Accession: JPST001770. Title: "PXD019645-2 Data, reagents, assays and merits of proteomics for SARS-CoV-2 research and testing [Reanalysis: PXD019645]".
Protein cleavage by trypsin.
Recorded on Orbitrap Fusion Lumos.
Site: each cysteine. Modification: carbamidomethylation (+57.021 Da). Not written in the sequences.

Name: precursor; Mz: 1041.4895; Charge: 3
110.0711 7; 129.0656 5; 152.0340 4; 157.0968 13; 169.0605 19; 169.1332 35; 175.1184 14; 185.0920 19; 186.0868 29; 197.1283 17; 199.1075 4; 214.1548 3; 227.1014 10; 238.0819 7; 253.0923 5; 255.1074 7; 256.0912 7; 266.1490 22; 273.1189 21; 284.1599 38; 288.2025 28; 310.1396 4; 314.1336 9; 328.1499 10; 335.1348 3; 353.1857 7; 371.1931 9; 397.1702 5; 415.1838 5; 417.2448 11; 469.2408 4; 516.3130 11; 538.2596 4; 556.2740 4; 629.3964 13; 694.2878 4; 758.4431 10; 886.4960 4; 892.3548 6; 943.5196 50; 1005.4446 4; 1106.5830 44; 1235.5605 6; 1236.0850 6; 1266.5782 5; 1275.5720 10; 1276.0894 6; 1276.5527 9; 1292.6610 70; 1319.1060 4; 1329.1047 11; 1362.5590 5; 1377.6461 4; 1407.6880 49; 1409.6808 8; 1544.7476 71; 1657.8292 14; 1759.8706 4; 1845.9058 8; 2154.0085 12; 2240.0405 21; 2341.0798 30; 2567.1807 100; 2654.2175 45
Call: GQSPVSPETSCFSTLHDWYGQEIVELR
Posterior probability: 0.99
Could also be: none close
Mods: only the fixed ones; Chemical formula: C137H204N36O46S; Theoretical neutral mass: 3121.4451 Da; Cleavages seen: 21 of 26; Measured neutral mass: 3121.447 Da; Order taken from the database: G1-Q2, P4-V5, S10-F12, S13-T14
Ions assigned: {"y21+": 2567.1807, "y12+": 1544.7476, "y10+": 1292.6610, "y8+": 943.5196, "y11+": 1407.6880, "y22+": 2654.2175, "y9+": 1106.5830, "internal-SPV": 284.1599, "internal-PV-CO": 169.1332, "y19+": 2341.0798, "b2+": 186.0868, "y2+": 288.2025, "internal-SPV-H2O": 266.1490, "y18+": 2240.0405, "b3+": 273.1189, "internal-SP": 185.0920, "b2-NH3+": 169.0605, "internal-PV": 197.1283, "y1+": 175.1184, "y13+": 1657.8292, "y5+": 629.3964, "internal-SP-CO": 157.0968, "y3+": 417.2448, "y4+": 516.3130, "y6+": 758.4431, "y21-NH3++": 1275.5720, "internal-PE": 227.1014, "internal-PET": 328.1499, "internal-SPE": 314.1336, "internal-QEI": 371.1931, "y15+": 1845.9058, "imm. H": 110.0711, "b3-NH3+": 256.0912, "b3-H2O+": 255.1074, "y20++": 1235.5605, "internal-SPET": 415.1838, "internal-HD": 253.0923, "y22-NH3++": 1319.1060, "internal-PET-H2O": 310.1396, "b5+": 469.2408, "y7+": 886.4960, "b6-H2O+": 538.2596, "b6+": 556.2740, "internal-PE-CO": 199.1075}